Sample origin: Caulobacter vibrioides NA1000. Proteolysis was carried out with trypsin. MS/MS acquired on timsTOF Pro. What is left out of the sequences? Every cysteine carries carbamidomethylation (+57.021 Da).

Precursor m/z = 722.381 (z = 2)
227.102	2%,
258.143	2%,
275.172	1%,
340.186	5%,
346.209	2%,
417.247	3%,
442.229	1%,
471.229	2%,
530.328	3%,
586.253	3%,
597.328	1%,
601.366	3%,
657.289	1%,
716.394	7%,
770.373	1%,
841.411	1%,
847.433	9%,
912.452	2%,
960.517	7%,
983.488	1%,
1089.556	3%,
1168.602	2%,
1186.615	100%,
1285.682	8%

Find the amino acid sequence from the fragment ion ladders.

The precursor sits at m/z 722.381 with charge 2+, so the neutral mass is 1442.747 Da.

The y ladder begins at 19.018 (water plus a proton) and is read from the C-terminus:
y(n) 275.172: +256.154 = a gap (could be K + Q, in either order)
y(n) 346.209: +71.037 = A
y(n) 417.247: +71.038 = A
y(n) 530.328: +113.081 = L/I
y(n) 601.366: +71.038 = A
y(n) 716.394: +115.028 = D
y(n) 847.433: +131.039 = M
y(n) 960.517: +113.084 = L/I
y(n) 1089.556: +129.039 = E
y(n) 1186.615: +97.059 = P
y(n) 1285.682: +99.067 = V
Difference between MH+ and the last y ion: 158.07 = a gap (could be A + S, or G + T, in either order)

Take a proton (1.007) as the start and read the b series from the N-terminus:
b(n) 258.143: +257.136 = a gap (could be A + W, or E + K, or R + T, in either order)
b(n) 597.328: +339.185 = a gap, not read here

The steps fix [158.07 Da]VPELMDALAA[256.154 Da], where a mass stands for residues that they leave open. Leu and Ile weigh the same, so both are written L.

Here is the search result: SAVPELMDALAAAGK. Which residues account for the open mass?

158.07: SA, 158.069 by calculation
256.154: AGK, 256.154 by calculation
The whole peptide comes to 1442.744 Da, against 1442.747 measured.

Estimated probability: 99%
Annotation:
* 275.172 = y3 +AGK
* 346.209 = y4 +A
* 417.247 = y5 +A
* 530.328 = y6 +L
* 601.366 = y7 +A
* 716.394 = y8 +D
* 847.433 = y9 +M
* 960.517 = y10 +L
* 1089.556 = y11 +E
* 1186.615 = y12 +P
* 1285.682 = y13 +V
* 258.143 = b3 +SAV
* 597.328 = b6 +PEL
* 1168.602 = y12-H2O
* 227.102 = internal PE
* 340.186 = internal PEL
* 471.229 = internal PELM
* 586.253 = internal PELMD
* 657.289 = internal PELMDA